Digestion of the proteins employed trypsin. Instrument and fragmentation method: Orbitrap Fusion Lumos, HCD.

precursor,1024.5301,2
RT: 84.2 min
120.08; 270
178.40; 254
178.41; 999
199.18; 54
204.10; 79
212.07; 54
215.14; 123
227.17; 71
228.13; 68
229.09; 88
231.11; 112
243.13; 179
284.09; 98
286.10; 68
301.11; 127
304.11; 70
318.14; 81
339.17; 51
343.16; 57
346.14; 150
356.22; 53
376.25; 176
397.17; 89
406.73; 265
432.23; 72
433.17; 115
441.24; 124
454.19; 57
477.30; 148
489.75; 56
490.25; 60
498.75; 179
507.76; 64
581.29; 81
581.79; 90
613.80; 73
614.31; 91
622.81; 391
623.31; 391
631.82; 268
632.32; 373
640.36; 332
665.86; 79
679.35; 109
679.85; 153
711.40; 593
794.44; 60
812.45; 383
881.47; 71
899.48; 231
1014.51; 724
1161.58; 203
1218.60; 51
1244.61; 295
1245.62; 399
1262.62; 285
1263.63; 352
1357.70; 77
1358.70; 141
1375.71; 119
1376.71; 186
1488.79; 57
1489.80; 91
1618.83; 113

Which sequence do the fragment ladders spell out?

Precursor m/z 1024.5301, charge 2+, neutral mass 2047.046 Da.

b-ion ladder, read starting at the N-terminus, from a single proton (1.007):
b1 376.25: +375.24 = A with the terminal +304.21
b2 477.30: +101.05 = T
b3 640.36: +163.06 = Y
b4 711.40: +71.04 = A
b5 812.45: +101.05 = T
b6 899.48: +87.03 = S
b7 1014.51: +115.03 = D
b8 1161.58: +147.07 = F
b9 1262.62: +101.04 = T
b10 1375.71: +113.09 = L/I
b11 1488.79: +113.08 = L/I
Subtracting water and the last b ion from MH+: 541.25 = an unread stretch

That gives (tmtpro)-ATYATSDFTLL{541.25}; these steps do not settle the rest. Each L may be isoleucine.

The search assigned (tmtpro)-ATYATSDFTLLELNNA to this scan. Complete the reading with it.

541.25: ELNNA, 541.250 by calculation
The peptide's calculated mass is 2047.043 Da.

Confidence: near certain, 99%
Fragment annotation: 120.08 imm F, 204.10 y2, 286.10 int. TSD-H2O, 301.11 y3-NH3, 304.11 int. TSD, 318.14 y3, 356.22 int. LLE, 376.25 b1, 477.30 b2, 640.36 b3, 711.40 b4, 794.44 b5-H2O, 812.45 b5, 881.47 b6-H2O, 899.48 b6, 1014.51 b7, 1161.58 b8, 1218.60 y11-H2O, 1244.61 b9-H2O, 1245.62 b9-H2O 13C, 1262.62 b9, 1263.63 b9 13C, 1357.70 b10-H2O, 1375.71 b10, 1376.71 b10 13C, 1488.79 b11, 1489.80 b11 13C